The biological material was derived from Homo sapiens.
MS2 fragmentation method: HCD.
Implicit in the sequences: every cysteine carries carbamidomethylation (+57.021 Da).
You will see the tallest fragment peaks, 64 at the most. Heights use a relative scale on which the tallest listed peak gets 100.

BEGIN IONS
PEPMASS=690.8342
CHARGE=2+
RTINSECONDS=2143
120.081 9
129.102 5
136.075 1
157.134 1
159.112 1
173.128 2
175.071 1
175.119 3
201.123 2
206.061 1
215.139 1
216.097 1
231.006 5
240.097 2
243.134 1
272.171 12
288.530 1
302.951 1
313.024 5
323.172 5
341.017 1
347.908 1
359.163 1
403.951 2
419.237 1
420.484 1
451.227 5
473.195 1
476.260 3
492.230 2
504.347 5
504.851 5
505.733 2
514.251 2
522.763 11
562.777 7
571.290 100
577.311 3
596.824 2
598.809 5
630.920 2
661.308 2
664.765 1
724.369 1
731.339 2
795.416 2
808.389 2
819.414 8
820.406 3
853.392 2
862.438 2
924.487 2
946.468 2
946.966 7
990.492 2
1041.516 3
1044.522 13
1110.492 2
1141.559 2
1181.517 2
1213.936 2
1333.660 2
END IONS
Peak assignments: 120.08 imm(F), 175.12 y(1), 216.10 int. NT, 240.10 b(2), 272.17 y(2), 323.17 int. QPP, 419.24 y(3), 451.23 int. QPPQ, 476.26 y(4), 514.25 y(9)-NH3++, 522.76 y(9)++, 562.78 y(10)-NH3++, 571.29 y(10)++, 577.31 y(5), 819.41 y(7), 1044.52 y(9), 1141.56 y(10)
Possible peptides:
- [Gln->pyro-Glu]-QQPPQQNTGFPR, 99%
PTMs: cyclisation to pyroglutamate on the N-terminus
Calculated monoisotopic mass: 1379.6582 Da
Mass error: -3.2 ppm
Share of listed intensity explained: 66%
Bonds covered: 8 of 11
Protein: Caprin-1 (CAPRIN1, Q14444)
Protein positions: 588-599
Residues the ladder does not order: Q1-Q2, P4-Q5, Q6-N7